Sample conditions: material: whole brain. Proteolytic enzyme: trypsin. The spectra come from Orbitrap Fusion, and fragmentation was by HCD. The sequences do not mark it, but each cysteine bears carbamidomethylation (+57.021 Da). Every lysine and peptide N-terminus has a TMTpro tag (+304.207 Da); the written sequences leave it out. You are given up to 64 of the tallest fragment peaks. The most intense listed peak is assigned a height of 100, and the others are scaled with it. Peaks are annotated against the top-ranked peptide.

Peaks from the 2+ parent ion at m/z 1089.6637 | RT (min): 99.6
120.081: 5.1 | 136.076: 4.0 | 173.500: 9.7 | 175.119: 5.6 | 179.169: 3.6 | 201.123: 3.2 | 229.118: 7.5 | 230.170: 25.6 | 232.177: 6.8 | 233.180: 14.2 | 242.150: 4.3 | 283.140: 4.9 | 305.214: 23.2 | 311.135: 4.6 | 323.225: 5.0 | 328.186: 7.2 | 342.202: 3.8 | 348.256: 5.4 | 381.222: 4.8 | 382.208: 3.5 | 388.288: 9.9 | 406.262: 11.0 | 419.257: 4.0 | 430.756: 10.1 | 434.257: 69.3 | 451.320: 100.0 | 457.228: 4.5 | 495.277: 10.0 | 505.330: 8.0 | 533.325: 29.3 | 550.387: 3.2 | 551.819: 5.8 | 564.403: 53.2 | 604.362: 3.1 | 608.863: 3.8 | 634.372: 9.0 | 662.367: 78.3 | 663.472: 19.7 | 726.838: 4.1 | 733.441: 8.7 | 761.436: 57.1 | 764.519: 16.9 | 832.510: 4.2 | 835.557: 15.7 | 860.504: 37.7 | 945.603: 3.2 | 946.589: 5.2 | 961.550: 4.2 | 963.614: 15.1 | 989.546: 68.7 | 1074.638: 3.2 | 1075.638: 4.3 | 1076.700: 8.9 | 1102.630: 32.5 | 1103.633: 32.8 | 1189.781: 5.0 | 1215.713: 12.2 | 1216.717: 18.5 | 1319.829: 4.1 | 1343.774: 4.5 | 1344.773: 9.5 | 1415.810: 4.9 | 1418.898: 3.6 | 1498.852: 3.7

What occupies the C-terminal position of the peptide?
Lysine (K).

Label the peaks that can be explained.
{"y_1 +K": 451.320, "y_2 +I": 564.403, "y_3 +V": 663.472, "y_4 +T": 764.519, "y_5 +A": 835.557, "y_6 +Q": 963.614, "y_7 +I": 1076.700, "y_8 +I": 1189.781, "b_1 +E": 434.257, "b_2 +V": 533.325, "b_3 +E": 662.367, "b_4 +V": 761.436, "b_5 +V": 860.504, "b_6 +E": 989.546, "b_7 +I": 1102.630, "b_8 +I": 1215.713, "b_9 +Q": 1343.774, "y_6-H2O": 945.603, "y_6-NH3": 946.589, "a_1": 406.262, "a_2": 505.330, "a_3": 634.372, "a_4": 733.441, "a_5": 832.510, "a_6": 961.550, "a_7": 1074.638, "internal TV": 201.123, "internal VE": 229.118, "internal IQ": 242.150, "internal VEV": 328.186, "internal VEI": 342.202, "internal EVVE": 457.228, "whole tag": 305.214, "b_7+i": 1103.633}

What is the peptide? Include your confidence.
EVEVVEIIQATVIK [99%]

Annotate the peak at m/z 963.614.
The signal at m/z 963.614 corresponds to y_6, namely the last 6 residues (QATVIK), charge 1+.

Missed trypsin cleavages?
Missed sites: 0.

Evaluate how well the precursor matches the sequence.
Taking 1089.6657 as the calculated m/z, the error equals -1.8 ppm.

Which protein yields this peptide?
Major vault protein (Mvp, Q62667), residues 156 to 169.